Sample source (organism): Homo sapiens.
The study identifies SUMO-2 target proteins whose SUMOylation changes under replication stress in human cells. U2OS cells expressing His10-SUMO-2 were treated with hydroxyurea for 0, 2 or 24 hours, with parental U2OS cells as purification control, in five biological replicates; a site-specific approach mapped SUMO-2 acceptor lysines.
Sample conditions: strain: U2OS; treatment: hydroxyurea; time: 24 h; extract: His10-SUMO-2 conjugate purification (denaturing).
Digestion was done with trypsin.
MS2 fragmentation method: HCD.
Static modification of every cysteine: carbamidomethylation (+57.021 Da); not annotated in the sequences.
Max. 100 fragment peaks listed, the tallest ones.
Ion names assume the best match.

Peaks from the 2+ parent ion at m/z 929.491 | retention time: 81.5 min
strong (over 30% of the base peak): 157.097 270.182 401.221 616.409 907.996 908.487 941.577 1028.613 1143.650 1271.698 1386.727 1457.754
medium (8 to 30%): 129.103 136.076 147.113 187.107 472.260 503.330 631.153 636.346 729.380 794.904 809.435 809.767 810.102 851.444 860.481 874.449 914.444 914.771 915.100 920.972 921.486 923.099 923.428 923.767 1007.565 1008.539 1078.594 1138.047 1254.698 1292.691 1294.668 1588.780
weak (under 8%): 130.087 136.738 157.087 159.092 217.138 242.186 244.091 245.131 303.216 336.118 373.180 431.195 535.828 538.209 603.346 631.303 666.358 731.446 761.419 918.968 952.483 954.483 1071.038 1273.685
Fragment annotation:
a(1): 129.103
y(1)-NH3: 130.087
y(1): 147.113
b(1): 157.097
internal LM-CO: 217.138
a(2): 242.186
internal DQ: 244.091
internal LM: 245.131
b(2): 270.182
y(2): 303.216
b(3): 401.221
internal LMAD: 431.195
b(4): 472.260
y(4): 503.330
y(5): 616.409
y(11)^2: 636.346
y(13)^2: 729.380
y(6): 731.446
y(14)^2: 794.904
y(15)^2: 851.444
precursor-NH3^2: 920.972
y(8): 941.577
y(9): 1028.613
y(10): 1143.650
y(11): 1271.698
y(12): 1386.727
y(13): 1457.754
y(14): 1588.780
What it could be:
1. [+43.0058]-LLMADQDSPLDLTVRK (high, 99%)
Mods: carbamylation on the N-terminus | Share of listed intensity explained: 61% | Bonds covered: 13 of 15 | Protein: Ligand-dependent corepressor (LCOR, Q96JN0) | Location: 56-71 | Residues the ladder does not order: P9-L10, T13-V14